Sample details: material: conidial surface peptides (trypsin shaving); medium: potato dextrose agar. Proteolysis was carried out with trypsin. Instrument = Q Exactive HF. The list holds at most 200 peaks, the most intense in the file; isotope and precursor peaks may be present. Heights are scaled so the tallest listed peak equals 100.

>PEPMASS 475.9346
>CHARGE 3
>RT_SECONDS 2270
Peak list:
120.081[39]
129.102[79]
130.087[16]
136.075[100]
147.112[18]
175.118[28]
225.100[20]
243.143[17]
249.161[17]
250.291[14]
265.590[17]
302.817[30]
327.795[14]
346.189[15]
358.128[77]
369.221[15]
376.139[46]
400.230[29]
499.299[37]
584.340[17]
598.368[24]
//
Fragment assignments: 175.118 is y1, 400.230 is y4, 499.299 is y5, 598.368 is y6, 243.143 is b2, 584.340 is b5
Best match: NKVIEPM(+15.99)VVGPAR
ID confidence: secure
Formula: C62H108N18O18S
Backbone bonds with an ion: 6 of 12
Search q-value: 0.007
From protein: Transcription factor RfeF, putative (AFUA_4G10200, Q4WPR6)
Residues: 420-432
Precursor neutral mass: 1424.782 Da
Order taken from the database: N1-K2, V3-E5, P6-M7, G10-A12